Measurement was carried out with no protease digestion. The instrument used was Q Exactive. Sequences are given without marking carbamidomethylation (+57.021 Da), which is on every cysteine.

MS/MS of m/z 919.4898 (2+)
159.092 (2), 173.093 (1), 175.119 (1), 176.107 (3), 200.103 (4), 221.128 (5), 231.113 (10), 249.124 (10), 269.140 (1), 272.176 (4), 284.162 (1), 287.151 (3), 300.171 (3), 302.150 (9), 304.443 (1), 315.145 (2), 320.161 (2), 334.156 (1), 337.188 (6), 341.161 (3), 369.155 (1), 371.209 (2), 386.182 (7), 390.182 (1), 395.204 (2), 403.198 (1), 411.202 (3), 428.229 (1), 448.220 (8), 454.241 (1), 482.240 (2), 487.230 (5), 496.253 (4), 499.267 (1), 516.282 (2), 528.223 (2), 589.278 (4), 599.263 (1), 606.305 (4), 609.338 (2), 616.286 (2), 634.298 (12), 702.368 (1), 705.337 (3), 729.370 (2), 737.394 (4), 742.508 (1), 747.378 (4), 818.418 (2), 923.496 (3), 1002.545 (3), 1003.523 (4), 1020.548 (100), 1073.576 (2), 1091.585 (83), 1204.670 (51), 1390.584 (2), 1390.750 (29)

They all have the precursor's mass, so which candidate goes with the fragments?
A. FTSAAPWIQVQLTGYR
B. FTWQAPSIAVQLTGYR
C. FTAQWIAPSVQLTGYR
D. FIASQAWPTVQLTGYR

Answer: C, FTAQWIAPSVQLTGYR. b and y ions matched to peaks: 6 for A, 8 for B, 16 for C and 5 for D.

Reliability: fairly high
Annotated peaks:
* 159.092 = W immonium
* 173.093 = int. TA
* 175.119 = y1
* 200.103 = int. AQ
* 221.128 = a2
* 231.113 = b2-H2O
* 249.124 = b2
* 272.176 = int. WI-CO
* 284.162 = int. PSV
* 287.151 = int. QW-CO
* 300.171 = int. WI
* 302.150 = b3-H2O
* 315.145 = int. QW
* 320.161 = b3
* 371.209 = int. WIA
* 386.182 = int. AQW
* 395.204 = y3
* 428.229 = int. QWI
* 448.220 = b4
* 487.230 = int. TAQW
* 496.253 = y4
* 499.267 = int. AQWI
* 606.305 = a5
* 609.338 = y5
* 616.286 = b5-H2O
* 634.298 = b5
* 729.370 = b6-H2O
* 737.394 = y6
* 747.378 = b6
* 818.418 = b7
* 923.496 = y8
* 1002.545 = y9-H2O
* 1003.523 = y9-NH3
* 1020.548 = y9
* 1073.576 = y10-H2O
* 1091.585 = y10
* 1204.670 = y11
* 1390.750 = y12